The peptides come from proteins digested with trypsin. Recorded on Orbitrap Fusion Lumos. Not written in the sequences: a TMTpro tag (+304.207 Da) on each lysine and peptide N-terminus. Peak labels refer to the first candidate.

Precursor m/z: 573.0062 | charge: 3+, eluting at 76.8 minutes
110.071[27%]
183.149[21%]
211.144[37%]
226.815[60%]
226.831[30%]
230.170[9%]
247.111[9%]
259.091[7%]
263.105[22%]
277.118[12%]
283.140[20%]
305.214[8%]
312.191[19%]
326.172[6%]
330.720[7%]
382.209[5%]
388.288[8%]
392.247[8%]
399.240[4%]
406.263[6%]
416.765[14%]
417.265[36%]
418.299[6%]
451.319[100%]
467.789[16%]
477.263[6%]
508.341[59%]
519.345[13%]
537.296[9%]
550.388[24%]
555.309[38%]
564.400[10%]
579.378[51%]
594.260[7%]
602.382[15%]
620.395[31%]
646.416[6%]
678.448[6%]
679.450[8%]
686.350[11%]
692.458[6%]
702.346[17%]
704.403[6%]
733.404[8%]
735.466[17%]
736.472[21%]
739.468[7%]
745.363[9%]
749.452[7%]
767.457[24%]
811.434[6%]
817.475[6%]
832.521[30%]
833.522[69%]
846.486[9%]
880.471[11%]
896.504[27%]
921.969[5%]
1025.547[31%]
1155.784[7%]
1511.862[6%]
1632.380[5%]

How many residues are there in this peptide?
Residues: 10.

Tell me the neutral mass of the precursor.
Subtract 1.00728 from the m/z and multiply the result by 3: 1715.997 Da.

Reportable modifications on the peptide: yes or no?
No, none to report.

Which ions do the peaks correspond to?
451.319 is y1, 508.341 is y2, 579.378 is y3, 692.458 is y4, 406.263 is b1, 519.345 is b2, 620.395 is b3, 767.457 is b4, 896.504 is b5, 1025.547 is b6, 602.382 is b3-H2O, 749.452 is b4-H2O, 739.468 is a4, 305.214 is intact tag

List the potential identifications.
TITFEEIAGK (99%)

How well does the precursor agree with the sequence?
A theoretical m/z of 573.0058 puts the error at +0.7 ppm.